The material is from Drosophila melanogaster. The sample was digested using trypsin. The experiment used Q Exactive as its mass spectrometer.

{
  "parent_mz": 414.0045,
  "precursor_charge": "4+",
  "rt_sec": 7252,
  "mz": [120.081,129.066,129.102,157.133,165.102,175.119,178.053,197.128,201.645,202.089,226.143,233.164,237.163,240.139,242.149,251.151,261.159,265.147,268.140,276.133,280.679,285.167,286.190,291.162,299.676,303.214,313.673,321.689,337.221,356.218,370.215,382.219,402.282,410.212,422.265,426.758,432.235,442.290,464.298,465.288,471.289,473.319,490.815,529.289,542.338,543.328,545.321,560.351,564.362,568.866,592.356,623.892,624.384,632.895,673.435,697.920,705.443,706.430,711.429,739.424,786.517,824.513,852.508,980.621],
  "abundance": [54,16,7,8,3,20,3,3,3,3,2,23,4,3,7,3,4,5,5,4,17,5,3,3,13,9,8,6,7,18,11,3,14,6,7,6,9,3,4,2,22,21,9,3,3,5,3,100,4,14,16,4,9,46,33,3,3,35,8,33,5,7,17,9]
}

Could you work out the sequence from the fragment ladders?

The neutral mass of the precursor (m/z 414.0045, 4+) is 1651.989 Da.

The y series is read from the C-terminus and starts from water plus a proton (19.018):
y1 175.119: +156.101 = R
y2 303.214: +128.095 = K
y3 402.282: +99.068 = V
y4 473.319: +71.037 = A
y5 560.351: +87.032 = S
y6 673.435: +113.084 = L/I
y7 786.517: +113.082 = L/I
y9 980.621: +194.104 = a gap consistent with P + P
From the end of the y ladder to the whole peptide (MH+): 672.38 = a gap, left open

b ions, from the N-terminus, starting at a proton (1.007):
b ion 129.066: +128.059 = a gap that may be Q, or A + G (this step gives no order)
b ion 242.149: +113.083 = L/I

b 242.149 plus y 980.621 differs from the neutral mass plus two protons by 431.23 = a gap, left open

These steps get as far as <128.059>L<431.23><194.104>LLSAVKR, leaving the gaps open. Any L could be I.

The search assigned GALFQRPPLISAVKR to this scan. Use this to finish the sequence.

128.059 Da is GA, whose residues add up to 128.059.
431.23 Da is FQR, whose residues add up to 431.228.
194.104 Da is PP, whose residues add up to 194.106.
The peptide's calculated mass is 1651.989 Da.

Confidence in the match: 99%
What each peak is:
175.119 y1
303.214 y2
402.282 y3
201.645 y3 2+
473.319 y4
237.163 y4 2+
560.351 y5
280.679 y5 2+
673.435 y6
337.221 y6 2+
786.517 y7
442.290 y8 2+
980.621 y9
490.815 y9 2+
568.866 y10 2+
632.895 y11 2+
422.265 y11 3+
706.430 y12 2+
471.289 y12 3+
129.066 b2
242.149 b3
286.190 y2-NH3
542.338 y5-H2O
543.328 y5-NH3
623.892 y11-H2O 2+
624.384 y11-NH3 2+
697.920 y12-NH3 2+
233.164 int LF-CO
261.159 int LF
276.133 int FQ
285.167 int QR
382.219 int QRP
432.235 int FQR
464.298 int RPPL
529.289 int FQRP
545.321 int LFQR
120.081 imm. F